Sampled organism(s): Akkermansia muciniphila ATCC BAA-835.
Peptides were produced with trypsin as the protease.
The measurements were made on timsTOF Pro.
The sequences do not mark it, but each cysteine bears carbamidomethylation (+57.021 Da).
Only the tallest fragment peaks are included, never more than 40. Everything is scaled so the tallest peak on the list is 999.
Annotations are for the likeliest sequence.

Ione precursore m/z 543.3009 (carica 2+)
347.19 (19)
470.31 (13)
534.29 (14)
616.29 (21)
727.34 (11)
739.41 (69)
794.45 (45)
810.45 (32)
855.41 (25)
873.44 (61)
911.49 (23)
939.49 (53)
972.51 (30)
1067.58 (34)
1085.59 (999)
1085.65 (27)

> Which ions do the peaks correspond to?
{"347.19": "y3+", "616.29": "y6+", "873.44": "y8+", "972.51": "y9+", "470.31": "b4+", "739.41": "b7+", "810.45": "b8+", "939.49": "b9+", "911.49": "a9+", "534.29": "prec-H2O++", "1085.59": "prec+"}

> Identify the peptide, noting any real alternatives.
LVTRPGDAEK (0.99)

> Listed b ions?
b4, b7, b8 and b9.

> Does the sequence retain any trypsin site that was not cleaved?
None.

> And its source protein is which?
Phosphoribosylformylglycinamidine synthase (Amuc_0535, B2UP03), residues 152 to 161.